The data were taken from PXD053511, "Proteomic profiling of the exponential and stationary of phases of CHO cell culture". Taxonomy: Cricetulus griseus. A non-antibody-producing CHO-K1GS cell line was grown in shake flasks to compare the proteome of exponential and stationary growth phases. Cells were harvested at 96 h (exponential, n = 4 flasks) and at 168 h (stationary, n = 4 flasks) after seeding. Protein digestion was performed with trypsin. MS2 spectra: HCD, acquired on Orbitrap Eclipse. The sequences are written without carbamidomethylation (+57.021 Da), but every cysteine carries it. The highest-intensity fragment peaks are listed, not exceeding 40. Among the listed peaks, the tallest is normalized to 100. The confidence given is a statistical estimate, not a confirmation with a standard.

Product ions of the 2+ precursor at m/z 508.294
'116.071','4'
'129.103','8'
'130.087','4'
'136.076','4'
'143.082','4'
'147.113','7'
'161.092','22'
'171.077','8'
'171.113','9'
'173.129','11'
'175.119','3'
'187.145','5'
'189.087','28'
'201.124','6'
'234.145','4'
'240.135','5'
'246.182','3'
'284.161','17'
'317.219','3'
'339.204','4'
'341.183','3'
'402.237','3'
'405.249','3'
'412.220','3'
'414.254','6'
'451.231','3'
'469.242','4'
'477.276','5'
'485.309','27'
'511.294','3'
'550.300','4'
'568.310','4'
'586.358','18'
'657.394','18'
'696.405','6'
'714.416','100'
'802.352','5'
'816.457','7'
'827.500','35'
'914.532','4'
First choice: TSLGATPAAVK
Match confidence: 0.99
Competing matches: n/a
Mods: none; Elemental formula: C44H78N12O15; Calculated mass: 1014.5710 Da; Intensity explained: 86%; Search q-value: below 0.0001; Observed mass: 1014.573 Da
Annotated peaks:
y1 147.113
y2 246.182
y3 317.219
y5 485.309
y6 586.358
y7 657.394
y8 714.416
y9 827.500
y9++ 414.254
y10 914.532
b2 189.087
y1-H2O 129.103
y1-NH3 130.087
y8-H2O 696.405
y9-H2O++ 405.249
b2-H2O 171.077
b3-H2O 284.161
b4-H2O 341.183
b5-H2O 412.220
a2 161.092
int AA 143.082
int LG 171.113
int SL-CO 173.129
int SL 201.124
int PAA 240.135
int PAAV 339.204